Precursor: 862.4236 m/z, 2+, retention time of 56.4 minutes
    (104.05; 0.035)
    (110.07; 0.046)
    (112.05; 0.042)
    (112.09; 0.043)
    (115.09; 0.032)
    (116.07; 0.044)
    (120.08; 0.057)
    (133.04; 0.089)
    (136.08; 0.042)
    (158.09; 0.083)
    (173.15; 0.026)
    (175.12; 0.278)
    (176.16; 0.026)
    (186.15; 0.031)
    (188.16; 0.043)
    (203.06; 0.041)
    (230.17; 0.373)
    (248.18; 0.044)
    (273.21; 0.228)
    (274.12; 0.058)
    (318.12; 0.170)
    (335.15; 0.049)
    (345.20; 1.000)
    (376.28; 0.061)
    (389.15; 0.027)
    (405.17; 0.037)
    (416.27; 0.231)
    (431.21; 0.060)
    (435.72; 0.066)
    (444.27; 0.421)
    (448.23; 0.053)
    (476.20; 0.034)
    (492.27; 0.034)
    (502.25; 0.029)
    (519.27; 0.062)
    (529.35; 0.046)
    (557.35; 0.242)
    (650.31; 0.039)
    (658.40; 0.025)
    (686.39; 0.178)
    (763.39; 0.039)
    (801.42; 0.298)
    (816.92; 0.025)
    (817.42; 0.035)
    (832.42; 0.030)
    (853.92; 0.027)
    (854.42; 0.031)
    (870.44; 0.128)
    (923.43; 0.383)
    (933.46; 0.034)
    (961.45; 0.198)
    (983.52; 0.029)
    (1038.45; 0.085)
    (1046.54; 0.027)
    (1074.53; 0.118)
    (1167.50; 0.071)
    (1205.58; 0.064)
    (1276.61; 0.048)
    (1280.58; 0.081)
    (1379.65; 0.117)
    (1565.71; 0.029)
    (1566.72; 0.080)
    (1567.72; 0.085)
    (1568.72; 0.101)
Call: (tmt)-DVIEDC(cam)LMALC(cam)R
Estimated probability: 99%
Calculated mass: 1722.8306 Da
Bonds covered: 11 of 11
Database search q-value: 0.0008
From protein: Ryanodine receptor 1 (Ryr1, E9PZQ0)
Position in protein: 2602-2613
Species: Mus musculus
Observed mass: 1722.833 Da
Order not fixed by the main ion series: none
Labelled peaks:
  175.12 y1+
  335.15 y2+
  448.23 y3+
  519.27 y4+
  650.31 y5+
  763.39 y6+
  923.43 y7+
  1038.45 y8+
  1167.50 y9+
  1280.58 y10+
  1379.65 y11+
  345.20 b1+
  444.27 b2+
  557.35 b3+
  686.39 b4+
  801.42 b5+
  961.45 b6+
  1074.53 b7+
  1205.58 b8+
  1276.61 b9+
  158.09 y1-NH3+
  318.12 y2-NH3+
  431.21 y3-NH3+
  502.25 y4-NH3+
  416.27 a2+
  529.35 a3+
  658.40 a4+
  933.46 a6+
  1046.54 a7+
  853.92 precursor-NH3++
  274.12 C(cam)L internal
  389.15 DC(cam)L internal
  405.17 C(cam)LM internal
  476.20 C(cam)LMA internal
  104.05 M immonium
  112.09 R-NH3 immonium
  133.04 C(cam) immonium
  230.17 whole tag
  854.42 precursor-NH3++ isotope

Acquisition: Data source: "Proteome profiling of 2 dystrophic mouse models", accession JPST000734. Source organism: Mus musculus. Sample details: strain: C57BL/6 background; material: tibialis anterior muscle; health: mixed: healthy and Duchenne muscular dystrophy models; multiplexed genotypes: wild type, mdx, mdx52 (3 mice each); fraction: IEF fraction 13. Proteins were proteolysed with trypsin. How were the spectra acquired? On Q Exactive, using HCD.